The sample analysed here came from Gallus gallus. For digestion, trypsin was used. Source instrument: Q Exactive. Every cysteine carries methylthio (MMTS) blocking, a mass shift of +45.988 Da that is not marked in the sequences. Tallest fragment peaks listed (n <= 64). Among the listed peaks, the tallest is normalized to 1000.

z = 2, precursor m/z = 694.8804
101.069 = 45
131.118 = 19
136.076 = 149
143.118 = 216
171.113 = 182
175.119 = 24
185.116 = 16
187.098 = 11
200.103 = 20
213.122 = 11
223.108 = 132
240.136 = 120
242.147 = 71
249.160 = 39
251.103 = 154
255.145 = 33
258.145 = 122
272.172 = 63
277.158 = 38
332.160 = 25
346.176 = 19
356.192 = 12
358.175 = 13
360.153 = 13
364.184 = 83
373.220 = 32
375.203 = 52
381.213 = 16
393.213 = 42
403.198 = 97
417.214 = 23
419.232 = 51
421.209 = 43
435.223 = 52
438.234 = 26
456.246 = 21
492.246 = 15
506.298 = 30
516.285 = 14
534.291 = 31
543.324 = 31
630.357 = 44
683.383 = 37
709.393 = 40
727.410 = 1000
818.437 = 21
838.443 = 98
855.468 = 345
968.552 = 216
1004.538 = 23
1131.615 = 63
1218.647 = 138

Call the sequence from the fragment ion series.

With m/z 694.8804 and charge 2+, the precursor has a neutral mass of 1387.746 Da.

Reading from the C-terminal end, the y series starts at water plus a proton (19.018):
y1 175.119: +156.101 = R
y2 272.172: +97.053 = P
y3 373.220: +101.048 = T
y5 543.324: +170.104 = perhaps A + V, or G + L/I (order unknown)
y6 630.357: +87.033 = S
y7 727.410: +97.053 = P
y8 855.468: +128.058 = Q
y9 968.552: +113.084 = L/I
y10 1131.615: +163.063 = Y
y11 1218.647: +87.032 = S
From the last y ion to the whole peptide (MH+): 170.11 = perhaps A + V, or G + L/I (order unknown)

Starting from a proton (1.007), the b series reads from the N-terminus:
b2 171.113: +170.106 = perhaps A + V, or G + L/I (order unknown)
b3 258.145: +87.032 = S
b4 421.209: +163.064 = Y
b5 534.291: +113.082 = L/I

Together the steps give {170.106}SYLQPS{170.104}TPR, with each open stretch written as its mass. Read L as L or I.

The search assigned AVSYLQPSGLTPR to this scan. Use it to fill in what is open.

AV accounts for the 170.106 gap (calc. 170.106).
GL accounts for the 170.104 gap (calc. 170.106).
Total: 1387.746 Da calculated, 1387.746 Da from the precursor.

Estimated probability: 99%
What each peak is: 175.119 (y1); 272.172 (y2); 373.220 (y3); 543.324 (y5); 630.357 (y6); 727.410 (y7); 855.468 (y8); 968.552 (y9); 1131.615 (y10); 1218.647 (y11); 171.113 (b2); 258.145 (b3); 421.209 (b4); 534.291 (b5); 255.145 (y2-17); 356.192 (y3-17); 709.393 (y7-18); 838.443 (y8-17); 419.232 (y8-18^2); 240.136 (b3-18); 403.198 (b4-18); 516.285 (b5-18); 143.118 (a2); 393.213 (a4); 506.298 (a5); 223.108 (internal-SY-28); 251.103 (internal-SY); 346.176 (internal-SYL-18); 364.184 (internal-SYL); 456.246 (internal-PSGLT); 492.246 (internal-SYLQ); 136.076 (imm. Y)